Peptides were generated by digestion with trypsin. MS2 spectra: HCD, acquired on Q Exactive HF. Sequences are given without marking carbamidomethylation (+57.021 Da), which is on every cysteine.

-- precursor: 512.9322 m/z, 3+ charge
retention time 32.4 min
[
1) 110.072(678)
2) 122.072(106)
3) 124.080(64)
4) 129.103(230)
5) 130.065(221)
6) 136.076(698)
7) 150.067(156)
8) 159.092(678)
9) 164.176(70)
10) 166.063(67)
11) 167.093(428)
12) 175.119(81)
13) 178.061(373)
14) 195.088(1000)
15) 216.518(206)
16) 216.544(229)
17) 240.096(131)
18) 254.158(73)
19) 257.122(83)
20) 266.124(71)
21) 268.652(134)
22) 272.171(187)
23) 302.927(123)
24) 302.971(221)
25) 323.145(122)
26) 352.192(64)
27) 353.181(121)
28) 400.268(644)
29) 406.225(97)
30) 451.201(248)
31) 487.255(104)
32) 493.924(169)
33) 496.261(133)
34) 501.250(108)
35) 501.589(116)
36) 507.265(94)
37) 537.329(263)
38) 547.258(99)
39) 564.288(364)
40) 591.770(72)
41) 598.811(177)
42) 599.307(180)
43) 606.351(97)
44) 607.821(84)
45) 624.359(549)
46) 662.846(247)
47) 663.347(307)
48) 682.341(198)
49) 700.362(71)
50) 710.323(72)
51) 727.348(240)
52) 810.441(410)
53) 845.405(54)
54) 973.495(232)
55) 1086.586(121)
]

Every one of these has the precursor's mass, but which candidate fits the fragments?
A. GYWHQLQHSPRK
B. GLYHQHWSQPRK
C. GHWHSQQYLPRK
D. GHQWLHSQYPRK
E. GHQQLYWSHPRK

E, that is, GHQQLYWSHPRK. Matches (b and y ions) = 2 for A, 1 for B, 2 for C, 4 for D and 13 for E.

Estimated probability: 99%
Interpreted peaks:
immonium H: 110.072
y1-H2O: 129.103
immonium Y: 136.076
immonium W: 159.092
a2: 167.093
b2: 195.088
QQ internal: 257.122
HQ internal: 266.124
b3: 323.145
y3: 400.268
b4: 451.201
y7^2: 487.255
y11^3: 493.924
precursor-NH3^3: 507.265
y4: 537.329
b5-NH3: 547.258
b5: 564.288
y9-H2O^2: 598.811
y9-NH3^2: 599.307
y5-H2O: 606.351
y9^2: 607.821
y5: 624.359
y10-H2O^2: 662.846
y10-NH3^2: 663.347
b6-NH3: 710.323
b6: 727.348
y6: 810.441
y7: 973.495
y8: 1086.586